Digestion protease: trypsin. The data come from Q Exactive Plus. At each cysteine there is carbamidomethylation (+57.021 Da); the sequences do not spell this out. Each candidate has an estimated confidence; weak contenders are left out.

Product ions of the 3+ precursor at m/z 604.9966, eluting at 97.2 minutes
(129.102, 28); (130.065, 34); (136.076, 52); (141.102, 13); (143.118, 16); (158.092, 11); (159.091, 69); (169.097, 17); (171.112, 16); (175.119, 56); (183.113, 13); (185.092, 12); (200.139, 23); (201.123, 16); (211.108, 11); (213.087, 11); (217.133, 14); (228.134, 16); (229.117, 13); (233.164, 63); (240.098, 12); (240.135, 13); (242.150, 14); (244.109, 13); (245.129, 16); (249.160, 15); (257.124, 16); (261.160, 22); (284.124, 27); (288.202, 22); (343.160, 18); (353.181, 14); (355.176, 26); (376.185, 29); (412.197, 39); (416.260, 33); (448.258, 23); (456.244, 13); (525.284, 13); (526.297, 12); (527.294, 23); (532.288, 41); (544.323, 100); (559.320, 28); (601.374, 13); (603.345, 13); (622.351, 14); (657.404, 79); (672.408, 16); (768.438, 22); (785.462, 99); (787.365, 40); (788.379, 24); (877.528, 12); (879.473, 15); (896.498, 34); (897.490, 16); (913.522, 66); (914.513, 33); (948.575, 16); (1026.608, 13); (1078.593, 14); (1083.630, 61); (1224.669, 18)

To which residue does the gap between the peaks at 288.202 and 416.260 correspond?
Observed 128.058, residue mass 128.059, matched to glutamine (Q).

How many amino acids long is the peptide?
Number of residues: 15.

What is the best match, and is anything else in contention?
FLDPAWGLQQLQQLR
Conf.: 0.99
Next best: none found

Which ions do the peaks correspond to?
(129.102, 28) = ?; (130.065, 34) = ?; (136.076, 52) = ?; (141.102, 13) = int(PA-CO); (143.118, 16) = int(GL-CO); (158.092, 11) = y(1)-NH3; (159.091, 69) = imm(W); (169.097, 17) = int(PA); (171.112, 16) = int(GL); (175.119, 56) = y(1); (183.113, 13) = ?; (185.092, 12) = int(DP-CO); (200.139, 23) = ?; (201.123, 16) = int(LD-CO); (211.108, 11) = ?; (213.087, 11) = int(DP); (217.133, 14) = ?; (228.134, 16) = ?; (229.117, 13) = int(LD); (233.164, 63) = a(2); (240.098, 12) = ?; (240.135, 13) = ?; (242.150, 14) = int(LQ); (244.109, 13) = int(WG); (245.129, 16) = ?; (249.160, 15) = ?; (257.124, 16) = int(QQ); (261.160, 22) = b(2); (284.124, 27) = int(DPA); (288.202, 22) = y(2); (343.160, 18) = ?; (353.181, 14) = ?; (355.176, 26) = int(PAW); (376.185, 29) = b(3); (412.197, 39) = int(PAWG); (416.260, 33) = y(3); (448.258, 23) = ?; (456.244, 13) = ?; (525.284, 13) = int(PAWGL); (526.297, 12) = ?; (527.294, 23) = y(4)-NH3; (532.288, 41) = ?; (544.323, 100) = y(4); (559.320, 28) = ?; (601.374, 13) = ?; (603.345, 13) = ?; (622.351, 14) = ?; (657.404, 79) = y(5); (672.408, 16) = ?; (768.438, 22) = y(6)-NH3; (785.462, 99) = y(6); (787.365, 40) = b(7); (788.379, 24) = ?; (877.528, 12) = ?; (879.473, 15) = ?; (896.498, 34) = y(7)-NH3; (897.490, 16) = ?; (913.522, 66) = y(7); (914.513, 33) = ?; (948.575, 16) = ?; (1026.608, 13) = y(8); (1078.593, 14) = ?; (1083.630, 61) = y(9); (1224.669, 18) = ?

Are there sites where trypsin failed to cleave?
Missed sites: 0.

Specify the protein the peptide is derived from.
Alpha-mannosidase (JEQ12_017643, A0A836A298), residues 423 to 437 (other genes whose proteins hold it: 6).

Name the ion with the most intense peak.
The peak at m/z 544.323 is the ion y(4), which here means the last 4 residues (QQLR), charge 1+.